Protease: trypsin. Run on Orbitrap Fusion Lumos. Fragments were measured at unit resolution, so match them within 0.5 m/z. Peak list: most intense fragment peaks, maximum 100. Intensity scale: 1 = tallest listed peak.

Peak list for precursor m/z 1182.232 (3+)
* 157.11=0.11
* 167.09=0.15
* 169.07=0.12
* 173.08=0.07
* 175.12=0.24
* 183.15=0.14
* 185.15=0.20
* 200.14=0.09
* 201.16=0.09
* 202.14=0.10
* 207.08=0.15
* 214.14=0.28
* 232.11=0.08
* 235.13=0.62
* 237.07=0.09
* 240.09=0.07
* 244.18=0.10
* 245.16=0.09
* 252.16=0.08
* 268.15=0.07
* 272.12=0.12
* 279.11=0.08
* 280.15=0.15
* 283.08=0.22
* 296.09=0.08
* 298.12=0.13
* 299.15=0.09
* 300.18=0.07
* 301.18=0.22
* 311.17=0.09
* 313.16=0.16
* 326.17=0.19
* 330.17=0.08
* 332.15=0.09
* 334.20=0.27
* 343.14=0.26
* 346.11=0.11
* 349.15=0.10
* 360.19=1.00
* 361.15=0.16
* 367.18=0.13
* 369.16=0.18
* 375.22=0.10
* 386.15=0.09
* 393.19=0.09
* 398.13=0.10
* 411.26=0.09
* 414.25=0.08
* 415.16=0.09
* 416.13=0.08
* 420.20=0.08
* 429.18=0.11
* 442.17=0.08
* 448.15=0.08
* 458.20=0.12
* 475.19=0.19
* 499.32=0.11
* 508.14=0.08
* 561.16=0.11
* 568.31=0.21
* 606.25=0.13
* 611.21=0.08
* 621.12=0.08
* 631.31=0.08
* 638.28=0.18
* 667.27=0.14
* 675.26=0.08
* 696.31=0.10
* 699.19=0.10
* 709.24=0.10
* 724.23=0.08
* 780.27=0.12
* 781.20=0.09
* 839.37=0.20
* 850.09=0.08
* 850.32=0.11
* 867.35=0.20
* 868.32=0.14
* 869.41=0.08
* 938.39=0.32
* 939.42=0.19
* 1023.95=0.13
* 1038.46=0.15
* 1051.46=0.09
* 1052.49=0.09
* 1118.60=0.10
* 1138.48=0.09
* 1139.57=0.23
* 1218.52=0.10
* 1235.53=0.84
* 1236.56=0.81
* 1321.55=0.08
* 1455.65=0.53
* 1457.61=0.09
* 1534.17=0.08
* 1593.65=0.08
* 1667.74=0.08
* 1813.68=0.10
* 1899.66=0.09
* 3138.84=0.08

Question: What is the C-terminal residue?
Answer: Arginine, R.

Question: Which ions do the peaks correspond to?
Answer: 175.12 = y1, 232.11 = y2, 360.19 = y3, 475.19 = y4, 638.28 = y5, 709.24 = y6, 780.27 = y7, 867.35 = y8, 938.39 = y9, 1051.46 = y10, 1138.48 = y11, 1235.53 = y12, 1455.65 = y14, 1667.74 = y16, 214.14 = b2, 301.18 = b3, 448.15 = b4, 611.21 = b5, 1593.65 = b30^2, 157.11 = y1-H2O, 343.14 = y3-NH3, 458.20 = y4-NH3, 850.32 = y8-NH3, 1218.52 = y12-NH3, 283.08 = b3-H2O, 420.20 = a4, 361.15 = y3 M+1, 868.32 = y8 M+1, 1236.56 = y12 M+1

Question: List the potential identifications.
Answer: VNSM(+15.99)YQTAQPHVYAVGDVIGYPSLASAAYDQGR
Match confidence: secure

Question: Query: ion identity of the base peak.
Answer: The peak at m/z 360.19 comes from y3, that is, the last 3 residues (QGR), charge 1+.